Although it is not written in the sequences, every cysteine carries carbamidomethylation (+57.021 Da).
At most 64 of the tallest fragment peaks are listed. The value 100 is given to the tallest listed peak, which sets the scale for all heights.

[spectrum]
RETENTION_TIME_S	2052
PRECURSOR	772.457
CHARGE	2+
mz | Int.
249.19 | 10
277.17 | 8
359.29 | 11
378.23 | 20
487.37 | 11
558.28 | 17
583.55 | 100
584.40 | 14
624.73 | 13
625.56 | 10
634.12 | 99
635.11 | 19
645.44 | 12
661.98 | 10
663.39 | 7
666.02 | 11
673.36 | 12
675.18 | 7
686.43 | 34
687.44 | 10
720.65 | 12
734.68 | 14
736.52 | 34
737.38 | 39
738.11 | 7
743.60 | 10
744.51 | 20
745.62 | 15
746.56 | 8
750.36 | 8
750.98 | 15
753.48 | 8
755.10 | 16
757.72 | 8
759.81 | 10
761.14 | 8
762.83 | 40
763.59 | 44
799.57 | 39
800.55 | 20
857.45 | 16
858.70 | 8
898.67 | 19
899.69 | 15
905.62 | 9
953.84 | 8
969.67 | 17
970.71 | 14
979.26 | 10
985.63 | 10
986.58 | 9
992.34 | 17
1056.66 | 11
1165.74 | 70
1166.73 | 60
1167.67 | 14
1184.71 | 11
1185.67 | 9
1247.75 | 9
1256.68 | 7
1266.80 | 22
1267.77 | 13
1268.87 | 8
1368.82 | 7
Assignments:
249.19,a2
277.17,b2
359.29,y3
378.23,b3
487.37,y4
558.28,y5
583.55,y11 2+
634.12,y12 2+
645.44,b6
686.43,y6
687.44,y6 isotope
744.51,b7
762.83,prec-H2O 2+
799.57,y7
800.55,y7 isotope
857.45,b8
898.67,y8
969.67,y9
985.63,b9
1056.66,b10
1165.74,y11
1166.73,y11 isotope
1184.71,b11
1185.67,b11 isotope
1266.80,y12
1267.77,y12 isotope
1368.82,b13
Possible identities:
1) YITPVAVLQAQALR picked at isotope +1 - 99%
Calculated mass: 1541.8930 Da
Bonds covered: 10 of 13
Protein match: Hypothetical_protein_-_conserved (LINF_320019600, A0A6L0XWU9)
Order taken from the database: Y1-I2, P4-V5, A12-L13

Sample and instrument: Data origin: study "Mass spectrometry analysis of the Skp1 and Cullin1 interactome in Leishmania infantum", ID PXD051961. The biological material was derived from Leishmania infantum. Sample conditions: material: promastigote cells; genotype: 3xmyc-mCherry::SKP1 tagged; treatment: anti-myc pull-down, bait SKP1; extract: anti-myc immunoprecipitate, on-bead tryptic digest. Proteins were proteolysed with trypsin. MS/MS on LTQ Orbitrap Velos, fragmentation by CID. Fragment masses are of low resolution, good to about 0.5 m/z.